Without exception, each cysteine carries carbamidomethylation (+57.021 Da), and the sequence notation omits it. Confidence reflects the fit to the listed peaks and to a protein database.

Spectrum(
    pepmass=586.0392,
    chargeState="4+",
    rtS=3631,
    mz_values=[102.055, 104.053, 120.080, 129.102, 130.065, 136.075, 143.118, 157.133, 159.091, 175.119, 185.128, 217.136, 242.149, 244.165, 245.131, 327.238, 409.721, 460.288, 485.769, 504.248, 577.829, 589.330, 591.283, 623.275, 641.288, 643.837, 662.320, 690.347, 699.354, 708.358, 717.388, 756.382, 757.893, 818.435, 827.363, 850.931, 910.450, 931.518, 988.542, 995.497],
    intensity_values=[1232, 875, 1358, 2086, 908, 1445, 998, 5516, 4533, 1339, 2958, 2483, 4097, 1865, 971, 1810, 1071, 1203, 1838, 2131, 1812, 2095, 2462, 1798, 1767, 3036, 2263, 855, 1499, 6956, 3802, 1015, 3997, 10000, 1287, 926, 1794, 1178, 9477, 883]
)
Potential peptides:
1) SHSESIWVETERPISVEEAR | probable
Mods: none
Molecular formula: C100H157N29O36
Calculated monoisotopic mass: 2340.1346 Da
Precursor mass error: -2.9 ppm
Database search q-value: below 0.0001
Protein: Aspartate-semialdehyde dehydrogenase (asd, A0A6N2X5W9)
Protein positions: 239-258
Organism: Bacteroides intestinalis
Residues the ladder does not order: S1-I6, T10-I14, S15-A19
What each peak is: {"102.055": "E immonium", "159.091": "W immonium", "175.119": "y1", "623.275": "b6-H2O", "641.288": "b6", "643.837": "y11 2+", "690.347": "y6", "699.354": "y12-H2O 2+", "708.358": "y12 2+", "757.893": "y13 2+", "827.363": "b7", "850.931": "y14 2+", "910.450": "b16-H2O 2+"}
Probably mixed in: ALGLTQEALTR [z=2] - b2 185.128, b3 242.149, y4 460.288, y5 589.330, y6 717.388, y7 818.435, y8 931.518, y9 988.542

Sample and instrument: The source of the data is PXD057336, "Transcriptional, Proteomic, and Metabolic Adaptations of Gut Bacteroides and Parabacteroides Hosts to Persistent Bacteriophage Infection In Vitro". Protease for the digest: trypsin. Instrument: Orbitrap Exploris 480; fragmentation: HCD.